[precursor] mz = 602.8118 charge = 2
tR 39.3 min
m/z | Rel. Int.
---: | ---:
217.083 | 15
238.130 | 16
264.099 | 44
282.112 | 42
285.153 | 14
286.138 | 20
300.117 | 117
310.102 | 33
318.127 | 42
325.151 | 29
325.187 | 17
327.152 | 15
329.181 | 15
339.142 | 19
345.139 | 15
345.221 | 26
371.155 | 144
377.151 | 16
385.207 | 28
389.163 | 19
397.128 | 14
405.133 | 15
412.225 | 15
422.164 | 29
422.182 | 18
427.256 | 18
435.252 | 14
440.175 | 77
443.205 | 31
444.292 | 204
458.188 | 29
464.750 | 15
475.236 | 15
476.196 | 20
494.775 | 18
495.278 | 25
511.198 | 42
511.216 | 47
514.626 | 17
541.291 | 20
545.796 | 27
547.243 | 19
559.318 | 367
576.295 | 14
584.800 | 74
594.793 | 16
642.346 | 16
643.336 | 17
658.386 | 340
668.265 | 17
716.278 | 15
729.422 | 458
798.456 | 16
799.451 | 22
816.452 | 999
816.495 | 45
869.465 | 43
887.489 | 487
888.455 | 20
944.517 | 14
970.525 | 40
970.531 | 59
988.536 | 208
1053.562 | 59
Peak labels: 345.221 = y3 +GLR; 444.292 = y4 +V; 559.318 = y5 +D; 658.386 = y6 +V; 729.422 = y7 +A; 816.452 = y8 +S; 887.489 = y9 +A; 988.536 = y10 +T; 494.775 = y10 2+; 217.083 = b2 +DT; 318.127 = b3 +T; 389.163 = b4 +A; 476.196 = b5 +S; 970.531 = y10-H2O; 300.117 = b3-H2O; 371.155 = b4-H2O; 458.188 = b5-H2O; 286.138 = int(AVD); 329.181 = int(ASAV); 385.207 = int(AVDV)
Assignment: DTTASAVDVGLR
ID confidence: 0.99
Formula: C49H85N15O20; Precursor error: -0.4 ppm; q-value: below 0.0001; Neutral mass: 1203.609 Da; Order not fixed by the main ion series: D1-T2, G10-R12

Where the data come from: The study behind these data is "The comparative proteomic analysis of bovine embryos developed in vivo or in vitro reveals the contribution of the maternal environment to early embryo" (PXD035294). Taxonomy: Bos taurus. Recorded for this sample: material: pool of 4 embryos; time: 4-6 cell stage. Digest: trypsin. The mass spectrometer used for acquisition was timsTOF.